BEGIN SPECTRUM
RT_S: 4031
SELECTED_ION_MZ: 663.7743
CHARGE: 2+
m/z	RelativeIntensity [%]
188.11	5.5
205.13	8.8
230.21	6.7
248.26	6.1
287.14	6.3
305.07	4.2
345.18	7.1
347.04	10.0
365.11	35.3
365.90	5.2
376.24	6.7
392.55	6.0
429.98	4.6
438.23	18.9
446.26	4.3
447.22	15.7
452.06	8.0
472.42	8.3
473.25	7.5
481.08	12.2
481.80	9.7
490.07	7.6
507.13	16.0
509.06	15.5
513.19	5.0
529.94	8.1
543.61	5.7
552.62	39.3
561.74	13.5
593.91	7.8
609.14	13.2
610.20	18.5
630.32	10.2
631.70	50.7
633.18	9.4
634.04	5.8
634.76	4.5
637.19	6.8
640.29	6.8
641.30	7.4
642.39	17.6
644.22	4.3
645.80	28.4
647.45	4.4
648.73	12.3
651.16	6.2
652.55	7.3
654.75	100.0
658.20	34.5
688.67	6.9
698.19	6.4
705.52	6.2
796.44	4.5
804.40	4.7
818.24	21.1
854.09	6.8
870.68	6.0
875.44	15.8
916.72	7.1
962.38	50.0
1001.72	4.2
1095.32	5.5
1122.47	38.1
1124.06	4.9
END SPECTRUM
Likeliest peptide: (tmt)-DQGQC(cam)GSC(cam)W
Confidence: secure
Lower-ranked matches: none
Modifications: a TMT 6/10/11-plex tag on the N-terminus, carbamidomethylation on C5 and carbamidomethylation on C8
Calculated mass: 1325.5332 Da
Bond coverage: 6 of 8
Source protein: Cysteine proteinase 3 (PAPYR_4422, A0ABQ8UKC4)
Neutral mass: 1325.534 Da
Cleavage: one end was not made by the enzyme
Residues whose order the peaks leave open: Q2-Q4
Assignments: 654.75 is parent-H2O++ | 962.38 is b7 | 1122.47 is b8 | 365.11 is y2 | 658.20 is b4 | 818.24 is b5 | 875.44 is b6 | 509.06 is y4 | 630.32 is a4 | 347.04 is y2-H2O | 205.13 is y1 | 452.06 is y3 | 641.30 is b4-NH3 | 345.18 is b1 | 640.29 is b4-H2O | 651.16 is y5-H2O | 513.19 is b3-NH3

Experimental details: organism=Paratrimastix pyriformis. Digest: trypsin. Instrument: Orbitrap Fusion, CID. Low-resolution MS/MS; allow 0.5 m/z on fragment masses.